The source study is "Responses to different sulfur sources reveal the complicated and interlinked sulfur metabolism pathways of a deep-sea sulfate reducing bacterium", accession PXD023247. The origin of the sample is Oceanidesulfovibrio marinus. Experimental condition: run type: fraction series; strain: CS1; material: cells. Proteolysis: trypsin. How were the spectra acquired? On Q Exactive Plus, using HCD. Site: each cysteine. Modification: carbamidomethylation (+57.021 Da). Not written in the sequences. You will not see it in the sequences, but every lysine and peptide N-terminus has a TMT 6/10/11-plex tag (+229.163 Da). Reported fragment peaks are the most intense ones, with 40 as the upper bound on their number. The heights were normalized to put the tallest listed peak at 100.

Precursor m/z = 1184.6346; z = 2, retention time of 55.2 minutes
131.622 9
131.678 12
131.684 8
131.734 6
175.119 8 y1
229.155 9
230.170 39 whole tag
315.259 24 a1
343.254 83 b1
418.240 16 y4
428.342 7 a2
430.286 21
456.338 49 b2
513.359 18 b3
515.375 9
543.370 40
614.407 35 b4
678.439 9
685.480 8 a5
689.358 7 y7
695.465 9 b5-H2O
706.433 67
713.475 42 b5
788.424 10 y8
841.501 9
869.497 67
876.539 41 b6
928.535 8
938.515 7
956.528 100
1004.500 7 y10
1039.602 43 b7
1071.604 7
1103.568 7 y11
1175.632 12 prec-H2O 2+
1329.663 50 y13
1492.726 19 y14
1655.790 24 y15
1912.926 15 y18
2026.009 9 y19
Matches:
1. LIGTVYYPEVSEVAAEVSGR (99%)
Mods: only the fixed ones; Molecular formula: C104[13C]4H171N24[15N]O34; Monoisotopic mass: 2367.2525 Da; Mass error: +0.9 ppm; Share of listed intensity explained: 60%; Cleavages seen: 13 of 19; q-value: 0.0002; From protein: Efflux RND transporter periplasmic adaptor subunit (DQK91_01460, A0A6P1ZQ27); Residues: 66-85; Species: Oceanidesulfovibrio marinus